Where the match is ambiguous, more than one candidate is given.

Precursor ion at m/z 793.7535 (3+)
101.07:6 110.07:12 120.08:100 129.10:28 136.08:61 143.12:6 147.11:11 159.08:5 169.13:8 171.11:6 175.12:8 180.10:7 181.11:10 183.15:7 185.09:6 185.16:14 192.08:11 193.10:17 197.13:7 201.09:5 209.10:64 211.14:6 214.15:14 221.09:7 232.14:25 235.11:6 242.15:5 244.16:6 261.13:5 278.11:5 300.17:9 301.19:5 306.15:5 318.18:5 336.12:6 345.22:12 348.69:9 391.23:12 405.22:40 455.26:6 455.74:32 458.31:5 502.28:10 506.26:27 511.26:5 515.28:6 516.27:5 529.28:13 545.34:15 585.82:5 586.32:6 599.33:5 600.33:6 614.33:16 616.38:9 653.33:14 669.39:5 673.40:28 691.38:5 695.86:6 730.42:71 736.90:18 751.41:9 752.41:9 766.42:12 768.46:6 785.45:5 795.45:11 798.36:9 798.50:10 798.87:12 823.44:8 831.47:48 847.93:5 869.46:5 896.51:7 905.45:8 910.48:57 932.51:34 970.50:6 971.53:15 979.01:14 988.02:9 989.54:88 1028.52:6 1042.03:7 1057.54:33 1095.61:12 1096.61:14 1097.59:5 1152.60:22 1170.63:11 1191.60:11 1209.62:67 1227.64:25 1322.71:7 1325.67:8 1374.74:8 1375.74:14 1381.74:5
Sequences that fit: {"AHPVPPPVDFLGYGTTGGASLLGR": "99%"}
Elemental formula: C109H167N29O31
Monoisotopic mass: 2378.2383 Da
Precursor error: +0.2 ppm
Intensity explained: 74%
Cleavages seen: 22 of 23
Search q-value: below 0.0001
Precursor neutral mass: 2378.239 Da
Stretches of unproven order: A1-H2
Fragment matches:
mz,ion
110.07,immonium H
120.08,immonium F
136.08,immonium Y
143.12,internal LG-CO
159.08,internal GT
169.13,internal PV-CO
171.11,internal LG
175.12,y1
181.11,a2
193.10,internal GY-CO
197.13,internal PV
209.10,b2
221.09,internal GY
232.14,y2
278.11,internal GYG
300.17,b6++
306.15,b3
318.18,internal FLG
345.22,y3
348.69,b7++
391.23,internal PVPP
405.22,b4
455.74,b9++
458.31,y4
502.28,b5
506.26,internal PPPVD
529.28,b10++
545.34,y5
585.82,b11++
586.32,b11++ 13C
599.33,b6
614.33,b12++
616.38,y6
673.40,y7
695.86,b13++
730.42,y8
795.45,b8
831.47,y9
910.48,b9
932.51,y10
971.53,y11-H2O
979.01,y20-H2O++
988.02,y20++
989.54,y11
1057.54,b10
1152.60,y12
1170.63,b11
1191.60,y13-H2O
1209.62,y13
1227.64,b12
1322.71,y14

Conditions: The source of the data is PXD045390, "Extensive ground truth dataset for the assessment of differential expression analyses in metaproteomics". Digested with trypsin. Which instrument and fragmentation? Orbitrap Exploris 480 and HCD.